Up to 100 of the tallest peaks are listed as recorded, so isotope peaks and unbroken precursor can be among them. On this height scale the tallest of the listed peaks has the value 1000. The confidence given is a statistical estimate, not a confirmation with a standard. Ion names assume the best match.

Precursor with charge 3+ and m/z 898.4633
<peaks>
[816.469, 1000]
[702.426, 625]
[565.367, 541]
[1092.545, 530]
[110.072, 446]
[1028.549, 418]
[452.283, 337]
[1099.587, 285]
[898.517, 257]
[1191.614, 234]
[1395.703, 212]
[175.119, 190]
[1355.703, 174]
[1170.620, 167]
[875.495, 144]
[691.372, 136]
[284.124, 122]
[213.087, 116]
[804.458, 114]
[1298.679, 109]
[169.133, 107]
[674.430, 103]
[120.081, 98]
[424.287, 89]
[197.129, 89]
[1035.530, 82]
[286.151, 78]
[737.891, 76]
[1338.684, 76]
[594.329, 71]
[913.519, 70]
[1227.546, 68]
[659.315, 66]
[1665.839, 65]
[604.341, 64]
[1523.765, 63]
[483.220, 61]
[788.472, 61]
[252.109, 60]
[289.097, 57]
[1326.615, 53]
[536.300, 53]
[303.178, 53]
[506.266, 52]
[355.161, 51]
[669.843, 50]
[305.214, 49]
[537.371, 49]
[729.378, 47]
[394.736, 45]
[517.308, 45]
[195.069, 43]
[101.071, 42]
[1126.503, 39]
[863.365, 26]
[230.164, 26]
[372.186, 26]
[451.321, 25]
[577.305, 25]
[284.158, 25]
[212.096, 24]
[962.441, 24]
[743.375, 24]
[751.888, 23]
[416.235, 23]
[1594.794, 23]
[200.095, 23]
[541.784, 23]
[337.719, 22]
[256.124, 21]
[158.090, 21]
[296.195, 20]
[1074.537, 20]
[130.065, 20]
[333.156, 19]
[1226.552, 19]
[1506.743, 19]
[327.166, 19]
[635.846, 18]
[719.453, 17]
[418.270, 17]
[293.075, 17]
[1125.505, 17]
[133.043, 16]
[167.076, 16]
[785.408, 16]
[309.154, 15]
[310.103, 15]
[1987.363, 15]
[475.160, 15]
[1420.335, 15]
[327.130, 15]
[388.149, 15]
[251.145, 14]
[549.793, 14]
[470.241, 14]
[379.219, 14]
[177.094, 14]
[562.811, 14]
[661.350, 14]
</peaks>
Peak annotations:
mz,ion
816.469,b(4)
702.426,b(3)
565.367,b(2)
1092.545,y(10)
110.072,imm(H)
1028.549,b(6)
452.283,b(1)
1099.587,b(7)
1191.614,y(11)
1395.703,y(13)
175.119,y(1)
1355.703,b(10)
1170.620,b(8)
875.495,y(8)
691.372,y(6)
284.124,internal PDA
213.087,internal PD
804.458,y(7)
1298.679,b(9)
674.430,a(3)
120.081,imm(F)
424.287,a(1)
1035.530,y(9)
286.151,y(2)-17
1338.684,y(12)
913.519,b(5)
1665.839,y(16)
604.341,y(5)
1523.765,y(14)
483.220,internal PDAAQ
788.472,a(4)
252.109,internal HN
289.097,internal GC(+57.02)A
303.178,y(2)
506.266,b(6)-17(2+)
355.161,internal PDAA
669.843,y(12)(2+)
305.214,intact tag
537.371,a(2)
517.308,y(4)
101.071,imm(Q)
577.305,b(8)-17(2+)
743.375,b(11)-17(2+)
751.888,b(11)(2+)
1594.794,y(15)
541.784,b(7)-17(2+)
158.090,y(1)-17
1074.537,y(10)-18
333.156,internal QGF
1506.743,y(14)-17
133.043,imm(C(cam))
327.130,internal NPD
Peptide: (+304.21)-FLHNPDAAQGFVGC(+57.02)ALSSTIQR
Est. probability: 0.99
Also possible: none in contention
Modified residues: a TMTpro tag on the N-terminus and carbamidomethylation on C14
Elemental formula: C112[13C]7H186N32[15N]2O35S
Theoretical neutral mass: 2692.3716 Da
Matched intensity: 82%
Cleavages seen: 20 of 21
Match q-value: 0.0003
Source protein: Methanethiol oxidase (SELENBP1, Q13228)
Precursor neutral mass: 2692.368 Da

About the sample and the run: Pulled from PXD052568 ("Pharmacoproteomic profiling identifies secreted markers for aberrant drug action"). Biological source: Homo sapiens. Recorded for this sample: strain: HepaRG. Peptides were generated by digestion with trypsin.